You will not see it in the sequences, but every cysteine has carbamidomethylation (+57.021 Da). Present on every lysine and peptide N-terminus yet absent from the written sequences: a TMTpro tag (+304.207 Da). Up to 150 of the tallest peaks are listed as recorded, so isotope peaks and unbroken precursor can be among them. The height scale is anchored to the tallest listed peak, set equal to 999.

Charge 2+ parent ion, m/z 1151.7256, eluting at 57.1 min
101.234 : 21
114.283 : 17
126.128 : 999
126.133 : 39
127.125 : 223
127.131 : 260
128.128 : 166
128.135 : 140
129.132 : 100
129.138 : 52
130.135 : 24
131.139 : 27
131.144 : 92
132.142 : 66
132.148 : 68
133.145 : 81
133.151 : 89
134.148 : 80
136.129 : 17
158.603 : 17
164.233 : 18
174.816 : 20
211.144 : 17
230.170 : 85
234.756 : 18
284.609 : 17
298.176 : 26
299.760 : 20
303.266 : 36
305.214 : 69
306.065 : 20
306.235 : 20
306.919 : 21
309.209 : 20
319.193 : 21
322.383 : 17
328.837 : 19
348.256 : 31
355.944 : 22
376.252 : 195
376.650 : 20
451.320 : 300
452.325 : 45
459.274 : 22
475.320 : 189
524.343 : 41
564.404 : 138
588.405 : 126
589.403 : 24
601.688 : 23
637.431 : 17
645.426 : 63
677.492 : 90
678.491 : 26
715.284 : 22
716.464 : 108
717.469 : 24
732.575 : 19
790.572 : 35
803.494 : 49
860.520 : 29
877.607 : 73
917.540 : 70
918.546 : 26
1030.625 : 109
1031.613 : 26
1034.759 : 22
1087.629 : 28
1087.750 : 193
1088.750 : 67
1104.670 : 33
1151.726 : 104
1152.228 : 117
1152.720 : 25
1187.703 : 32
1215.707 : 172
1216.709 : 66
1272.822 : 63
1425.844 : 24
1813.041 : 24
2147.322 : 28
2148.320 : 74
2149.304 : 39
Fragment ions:
reporter ion: 126.128
reporter ion: 126.133
reporter ion: 127.125
reporter ion: 127.131
reporter ion: 128.128
reporter ion: 128.135
reporter ion: 129.132
reporter ion: 129.138
reporter ion: 130.135
reporter ion: 131.139
reporter ion: 131.144
reporter ion: 132.142
reporter ion: 132.148
reporter ion: 133.145
reporter ion: 133.151
reporter ion: 134.148
internal PL: 211.144
internal PLS: 298.176
intact tag: 305.214
a1: 348.256
b1: 376.252
y1: 451.320
y1 iso1: 452.325
b2: 475.320
internal PLSLL: 524.343
y2: 564.404
b3: 588.405
b3 iso1: 589.403
internal PLSLLL: 637.431
b4: 645.426
y3: 677.492
y3 iso1: 678.491
b5: 716.464
b5 iso1: 717.469
y4: 790.572
b6: 803.494
b7: 860.520
y5: 877.607
b8: 917.540
b8 iso1: 918.546
b9: 1030.625
y7: 1087.750
y7 iso1: 1088.750
precursor^2+: 1151.726
precursor^2+ iso1: 1152.228
precursor^2+ iso2: 1152.720
a11: 1187.703
b11: 1215.707
b11 iso1: 1216.709
y9: 1272.822
b13: 1425.844
Rank 1: AVLGASGGIGQPLSLLLK
P(correct): 0.99
Modified residues: only the fixed ones
Chemical formula: C93[13C]14H186N22[15N]4O28
Error: +3.7 ppm
Share of listed intensity explained: 86%
Backbone bonds with an ion: 15 of 17
From protein: Malate dehydrogenase, mitochondrial (MDH2, P40926)
Species: Homo sapiens
Precursor neutral mass: 2301.437 Da
Termini: one end was not made by the enzyme
Stretches of unproven order: G10-Q11, P12-L13

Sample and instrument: This one is from Homo sapiens. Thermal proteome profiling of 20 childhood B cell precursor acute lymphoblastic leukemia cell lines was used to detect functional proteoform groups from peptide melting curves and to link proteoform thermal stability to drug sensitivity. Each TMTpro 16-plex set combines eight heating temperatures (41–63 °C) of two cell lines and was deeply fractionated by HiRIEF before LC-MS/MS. enzyme=trypsin. Spectra from Q Exactive HF, fragmentation method HCD.